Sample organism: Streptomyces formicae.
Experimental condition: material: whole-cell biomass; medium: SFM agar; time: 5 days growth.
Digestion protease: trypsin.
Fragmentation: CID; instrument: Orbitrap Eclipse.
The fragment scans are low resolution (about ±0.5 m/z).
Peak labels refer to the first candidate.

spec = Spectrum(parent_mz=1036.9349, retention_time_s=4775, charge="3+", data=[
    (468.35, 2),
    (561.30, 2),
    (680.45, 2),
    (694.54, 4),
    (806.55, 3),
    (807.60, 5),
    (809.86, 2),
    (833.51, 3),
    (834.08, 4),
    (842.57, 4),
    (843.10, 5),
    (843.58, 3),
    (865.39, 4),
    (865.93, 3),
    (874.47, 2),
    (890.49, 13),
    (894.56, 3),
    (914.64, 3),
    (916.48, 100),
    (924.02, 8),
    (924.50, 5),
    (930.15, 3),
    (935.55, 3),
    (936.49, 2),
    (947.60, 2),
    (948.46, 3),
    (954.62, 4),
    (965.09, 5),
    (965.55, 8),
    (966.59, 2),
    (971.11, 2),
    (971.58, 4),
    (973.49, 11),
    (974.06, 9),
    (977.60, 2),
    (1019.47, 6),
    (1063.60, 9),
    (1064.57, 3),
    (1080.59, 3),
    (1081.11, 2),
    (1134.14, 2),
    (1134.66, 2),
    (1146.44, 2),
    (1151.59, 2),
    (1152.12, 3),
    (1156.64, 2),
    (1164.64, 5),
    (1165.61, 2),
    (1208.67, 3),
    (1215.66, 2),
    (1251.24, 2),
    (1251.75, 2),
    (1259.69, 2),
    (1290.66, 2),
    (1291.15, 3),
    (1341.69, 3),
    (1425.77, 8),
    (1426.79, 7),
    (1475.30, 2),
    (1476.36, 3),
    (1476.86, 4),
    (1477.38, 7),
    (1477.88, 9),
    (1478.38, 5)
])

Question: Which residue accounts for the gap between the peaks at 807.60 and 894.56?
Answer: The step is 86.96; serine (S) has residue mass 87.03 and matches it.

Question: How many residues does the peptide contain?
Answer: The peptide is 23 residues long.

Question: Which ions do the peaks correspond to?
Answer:
680.45 y4+
914.64 y6+ +AY
1156.64 y9+ +GNA
1425.77 y12+ +PTA
973.49 y14++ +SK[+304.2071]
1151.59 y19++
468.35 b1+ +[+304.2071]-Y
694.54 b3+ +LL
807.60 b4+ +I
894.56 b5+ +S
965.55 b6+ +A
1164.64 b9+ +AGA
1251.75 b10+ +S
842.57 b11++ +K[+304.2071]
1063.60 y17-H2O++
966.59 b6+ isotope
1165.61 b9+ isotope
1426.79 y12+ isotope

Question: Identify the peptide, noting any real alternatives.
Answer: {"[+304.2071]-YLLISAAGASK[+304.2071]PTAGNAAYAASK[+304.2071]": "almost certain, 99%"}

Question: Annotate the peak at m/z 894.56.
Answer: The signal at m/z 894.56 corresponds to b5+, namely the first 5 residues (YLLIS), charge 1+.